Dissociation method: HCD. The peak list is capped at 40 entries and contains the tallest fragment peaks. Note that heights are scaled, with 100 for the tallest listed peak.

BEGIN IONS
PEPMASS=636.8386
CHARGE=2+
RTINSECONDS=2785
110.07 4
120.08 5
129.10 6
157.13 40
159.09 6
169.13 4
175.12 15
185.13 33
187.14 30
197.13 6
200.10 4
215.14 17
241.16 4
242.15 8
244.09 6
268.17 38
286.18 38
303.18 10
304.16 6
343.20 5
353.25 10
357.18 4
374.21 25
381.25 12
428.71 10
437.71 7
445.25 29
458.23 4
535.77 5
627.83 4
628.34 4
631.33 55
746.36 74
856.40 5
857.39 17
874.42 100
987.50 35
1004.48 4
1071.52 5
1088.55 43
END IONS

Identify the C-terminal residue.
It is arginine (R).

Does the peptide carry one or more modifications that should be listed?
None.

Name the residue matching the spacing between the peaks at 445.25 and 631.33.
Between the peaks lies a gap of 186.08, matching tryptophan (W), for which the residue mass is 186.08.

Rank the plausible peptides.
ALTLQDWAAQR
Reliability: confident, 99%

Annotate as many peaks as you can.
874.42 -> y7+, 746.36 -> y6+, 631.33 -> y5+, 1088.55 -> y9+, 157.13 -> a2+, 286.18 -> b3+, 268.17 -> b3-H2O+, 987.50 -> y8+, 185.13 -> b2+, 187.14 -> int LT-CO, 445.25 -> y4+, 374.21 -> y3+, 215.14 -> int LT, 857.39 -> y7-NH3+, 175.12 -> y1+, 381.25 -> b4-H2O+, 303.18 -> y2+, 428.71 -> y7-H2O++, 242.15 -> int LQ, 437.71 -> y7++, 197.13 -> int LT-H2O, 244.09 -> int QD, 159.09 -> imm W, 856.40 -> y7-H2O+, 1071.52 -> y9-NH3+, 343.20 -> int TLQ, 535.77 -> y9-H2O++, 357.18 -> int LQD, 628.34 -> precursor-H2O++ iso1, 200.10 -> int AQ, 458.23 -> int TLQD, 627.83 -> precursor-H2O++

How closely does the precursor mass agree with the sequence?
Against the calculated m/z of 636.8384, the error is +0.3 ppm.